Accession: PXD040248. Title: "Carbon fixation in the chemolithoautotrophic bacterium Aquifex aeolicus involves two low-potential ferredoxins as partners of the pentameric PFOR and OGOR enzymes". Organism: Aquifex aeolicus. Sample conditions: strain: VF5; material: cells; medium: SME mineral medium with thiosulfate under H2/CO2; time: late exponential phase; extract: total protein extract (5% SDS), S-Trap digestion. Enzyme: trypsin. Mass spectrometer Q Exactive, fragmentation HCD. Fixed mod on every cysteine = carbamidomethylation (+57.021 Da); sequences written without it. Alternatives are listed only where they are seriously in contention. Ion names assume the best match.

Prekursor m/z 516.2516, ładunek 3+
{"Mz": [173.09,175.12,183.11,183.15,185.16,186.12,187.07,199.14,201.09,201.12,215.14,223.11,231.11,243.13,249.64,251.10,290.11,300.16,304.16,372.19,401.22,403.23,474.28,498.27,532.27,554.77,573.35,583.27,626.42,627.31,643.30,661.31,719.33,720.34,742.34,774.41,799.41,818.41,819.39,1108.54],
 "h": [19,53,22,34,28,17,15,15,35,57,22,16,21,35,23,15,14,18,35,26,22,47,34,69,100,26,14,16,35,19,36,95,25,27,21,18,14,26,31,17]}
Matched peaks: y1 +R = 175.12, y2 +E = 304.16, y3 +P = 401.22, y4 +P = 498.27, y4++ = 249.64, y5 +E = 627.31, y6 +D = 742.34, b2 +AE = 201.09, b3 +V = 300.16, a2 = 173.09
Suggested sequence: AEVVASTFDEPPER
Probability correct: 99%
Mods: none
Monoisotopic mass: 1545.7311 Da
Precursor error: +1.2 ppm
Share of listed intensity explained: 26%
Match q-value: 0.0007
Protein match: Transcription termination factor Rho (rho, O67031)
Position in protein: 243-256
Taxon: Aquifex aeolicus
Precursor neutral mass: 1545.733 Da